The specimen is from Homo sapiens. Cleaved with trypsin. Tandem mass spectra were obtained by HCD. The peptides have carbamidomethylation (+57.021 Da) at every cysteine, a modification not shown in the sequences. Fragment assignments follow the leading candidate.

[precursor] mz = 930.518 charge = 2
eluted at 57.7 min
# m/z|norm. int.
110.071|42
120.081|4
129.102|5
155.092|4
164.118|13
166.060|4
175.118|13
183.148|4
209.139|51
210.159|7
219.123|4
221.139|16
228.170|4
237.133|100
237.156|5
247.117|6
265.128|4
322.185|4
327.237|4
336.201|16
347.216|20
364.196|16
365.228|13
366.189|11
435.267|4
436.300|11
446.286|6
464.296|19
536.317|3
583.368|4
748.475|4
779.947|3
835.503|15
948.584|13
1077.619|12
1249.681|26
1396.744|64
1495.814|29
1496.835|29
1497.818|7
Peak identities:
175.118: y1
322.185: y2
435.267: y3
536.317: y4
748.475: y6
835.503: y7
948.584: y8
1077.619: y9
1249.681: y11
1396.744: y12
1495.814: y13
228.170: b2
365.228: b3
464.296: b4
210.159: b2-H2O
347.216: b3-H2O
446.286: b4-H2O
436.300: a4
209.139: VH-CO internal
237.133: VH internal
336.201: VHV internal
110.071: immonium H
120.081: immonium F
Match: KVHVFGDELSLVTLFR 0.99
Modifications: none | Calculated monoisotopic mass: 1859.0305 Da | Cleavages seen: 12 of 15 | Source protein: Tumor necrosis factor ligand superfamily member 13B (TNFSF13B, Q9Y275) | Protein's organism: Homo sapiens | Observed mass: 1859.021 Da | Order not shown by the fragments: K1-V2, G6-D7, L11-V12